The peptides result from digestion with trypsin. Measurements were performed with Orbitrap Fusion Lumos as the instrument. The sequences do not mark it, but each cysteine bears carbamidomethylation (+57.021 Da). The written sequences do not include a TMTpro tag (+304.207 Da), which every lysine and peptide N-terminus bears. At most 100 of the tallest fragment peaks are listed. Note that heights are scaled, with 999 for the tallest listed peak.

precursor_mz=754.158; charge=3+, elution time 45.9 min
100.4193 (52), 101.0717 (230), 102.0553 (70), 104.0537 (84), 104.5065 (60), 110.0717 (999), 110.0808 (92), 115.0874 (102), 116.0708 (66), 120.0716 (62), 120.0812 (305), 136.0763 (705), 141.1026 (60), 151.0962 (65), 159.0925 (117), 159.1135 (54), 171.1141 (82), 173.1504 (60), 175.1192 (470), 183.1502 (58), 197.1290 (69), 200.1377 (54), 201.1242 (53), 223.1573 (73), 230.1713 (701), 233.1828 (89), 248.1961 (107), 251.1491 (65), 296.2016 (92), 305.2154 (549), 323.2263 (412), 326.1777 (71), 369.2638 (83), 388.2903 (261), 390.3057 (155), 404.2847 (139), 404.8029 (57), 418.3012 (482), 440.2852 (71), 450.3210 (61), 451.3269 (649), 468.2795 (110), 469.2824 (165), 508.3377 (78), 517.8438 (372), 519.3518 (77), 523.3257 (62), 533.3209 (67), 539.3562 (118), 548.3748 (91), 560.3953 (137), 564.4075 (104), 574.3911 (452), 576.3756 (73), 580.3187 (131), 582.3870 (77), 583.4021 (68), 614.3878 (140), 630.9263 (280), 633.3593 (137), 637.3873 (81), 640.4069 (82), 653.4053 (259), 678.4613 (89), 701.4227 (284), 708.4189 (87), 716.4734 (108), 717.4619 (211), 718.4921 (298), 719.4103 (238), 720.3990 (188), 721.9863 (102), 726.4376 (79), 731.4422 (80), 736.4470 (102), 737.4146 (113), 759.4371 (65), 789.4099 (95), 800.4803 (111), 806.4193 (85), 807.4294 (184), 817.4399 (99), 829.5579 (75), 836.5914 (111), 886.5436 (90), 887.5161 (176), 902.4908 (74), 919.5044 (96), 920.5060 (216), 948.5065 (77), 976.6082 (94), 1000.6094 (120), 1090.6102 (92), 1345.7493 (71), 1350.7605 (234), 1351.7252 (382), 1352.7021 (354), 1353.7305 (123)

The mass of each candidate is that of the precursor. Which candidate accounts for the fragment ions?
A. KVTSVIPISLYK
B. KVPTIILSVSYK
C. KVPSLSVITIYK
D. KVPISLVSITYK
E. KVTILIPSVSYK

B. Matched b and y ions by option: 4 for A, 11 for B, 4 for C, 4 for D and 7 for E.

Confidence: 0.99
Peak labels: 136.0763 = immonium Y; 305.2154 = cleaved tag; 369.2638 = b1^2+; 451.3269 = y1; 517.8438 = b4^2+; 574.3911 = b5^2+; 614.3878 = y2; 630.9263 = b6^2+; 678.4613 = b7-H2O^2+; 701.4227 = y3; 721.9863 = b8-H2O^2+; 800.4803 = y4; 836.5914 = b2; 887.5161 = y5; 1000.6094 = y6